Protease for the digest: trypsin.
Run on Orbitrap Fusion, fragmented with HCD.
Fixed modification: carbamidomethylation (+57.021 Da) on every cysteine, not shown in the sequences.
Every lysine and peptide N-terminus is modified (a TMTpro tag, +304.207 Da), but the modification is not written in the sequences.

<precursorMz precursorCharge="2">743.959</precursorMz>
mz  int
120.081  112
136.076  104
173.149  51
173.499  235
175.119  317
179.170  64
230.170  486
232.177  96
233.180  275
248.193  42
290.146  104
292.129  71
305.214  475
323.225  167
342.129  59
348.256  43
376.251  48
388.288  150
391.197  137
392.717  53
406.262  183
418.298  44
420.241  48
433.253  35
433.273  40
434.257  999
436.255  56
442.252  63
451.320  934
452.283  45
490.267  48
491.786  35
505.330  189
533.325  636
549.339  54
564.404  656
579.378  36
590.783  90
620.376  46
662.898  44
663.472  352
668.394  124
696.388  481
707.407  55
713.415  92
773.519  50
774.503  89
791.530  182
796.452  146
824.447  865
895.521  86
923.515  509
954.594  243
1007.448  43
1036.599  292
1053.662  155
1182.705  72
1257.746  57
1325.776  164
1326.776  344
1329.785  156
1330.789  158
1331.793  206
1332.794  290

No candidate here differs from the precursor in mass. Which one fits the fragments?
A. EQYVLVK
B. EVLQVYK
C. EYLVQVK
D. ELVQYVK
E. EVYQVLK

The peptide is EVYQVLK (E).

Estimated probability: 99%
Peak identities: Y immonium 136.076, YQ internal 292.129, tag ion 305.214, VYQ internal 391.197, a1 406.262, b1 434.257, y1 451.320, VYQV internal 490.267, a2 505.330, b2 533.325, y2 564.404, y3 663.472, a3 668.394, b3 696.388, y4-H2O 773.519, y4-NH3 774.503, y4 791.530, a4 796.452, b4 824.447, a5 895.521, b5 923.515, y5 954.594, b6 1036.599, y6 1053.662